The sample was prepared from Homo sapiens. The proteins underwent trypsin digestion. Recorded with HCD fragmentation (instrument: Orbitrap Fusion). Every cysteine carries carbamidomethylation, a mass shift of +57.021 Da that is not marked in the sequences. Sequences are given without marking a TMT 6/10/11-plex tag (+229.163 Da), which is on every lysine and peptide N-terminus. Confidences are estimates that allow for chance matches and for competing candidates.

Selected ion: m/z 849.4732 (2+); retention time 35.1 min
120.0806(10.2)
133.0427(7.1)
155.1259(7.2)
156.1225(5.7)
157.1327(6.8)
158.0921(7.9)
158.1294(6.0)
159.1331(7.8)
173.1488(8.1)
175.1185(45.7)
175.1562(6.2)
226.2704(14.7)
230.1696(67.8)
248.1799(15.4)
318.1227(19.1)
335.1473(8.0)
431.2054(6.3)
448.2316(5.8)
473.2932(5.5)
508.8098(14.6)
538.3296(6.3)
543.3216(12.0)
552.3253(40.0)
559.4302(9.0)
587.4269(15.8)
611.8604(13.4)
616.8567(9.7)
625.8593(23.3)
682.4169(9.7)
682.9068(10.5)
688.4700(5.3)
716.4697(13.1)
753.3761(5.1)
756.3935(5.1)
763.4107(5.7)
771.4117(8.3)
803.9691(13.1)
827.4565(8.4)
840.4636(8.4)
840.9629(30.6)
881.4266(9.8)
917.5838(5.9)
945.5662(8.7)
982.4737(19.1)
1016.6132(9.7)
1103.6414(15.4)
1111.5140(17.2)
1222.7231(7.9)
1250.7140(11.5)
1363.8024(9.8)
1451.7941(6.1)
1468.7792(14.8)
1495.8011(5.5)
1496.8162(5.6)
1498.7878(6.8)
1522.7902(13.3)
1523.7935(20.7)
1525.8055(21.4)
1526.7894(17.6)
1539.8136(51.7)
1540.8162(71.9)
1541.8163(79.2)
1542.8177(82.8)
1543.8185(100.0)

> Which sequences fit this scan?
KETGAASFLCR
Confidence in the match: almost certain, 99%

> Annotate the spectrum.
175.12 -> y1 +R | 335.15 -> y2 +C | 448.23 -> y3 +L | 753.38 -> y6 +ASF | 881.43 -> y8 +GA | 982.47 -> y9 +T | 1111.51 -> y10 +E | 587.43 -> b1 +K | 716.47 -> b2 +E | 945.57 -> b5 +TGA | 473.29 -> b5^2 | 1016.61 -> b6 +A | 508.81 -> b6^2 | 1103.64 -> b7 +S | 552.33 -> b7^2 | 1250.71 -> b8 +F | 625.86 -> b8^2 | 1363.80 -> b9 +L | 158.09 -> y1-NH3 | 318.12 -> y2-NH3 | 431.21 -> y3-NH3 | 543.32 -> b7-H2O^2 | 616.86 -> b8-H2O^2 | 559.43 -> a1 | 688.47 -> a2 | 917.58 -> a5 | 1222.72 -> a8 | 840.46 -> parent-H2O^2 | 840.96 -> parent-NH3^2 | 120.08 -> Imm-F | 133.04 -> Imm-C(cam) | 230.17 -> cleaved tag

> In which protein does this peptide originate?
Tripeptidyl-peptidase 2 (TPP2, P29144), residues 19 to 29.

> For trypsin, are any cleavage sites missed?
The enzyme failed to cut after K1, giving a count of 1.

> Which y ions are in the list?
y1, y2, y3, y6, y8, y9 and y10.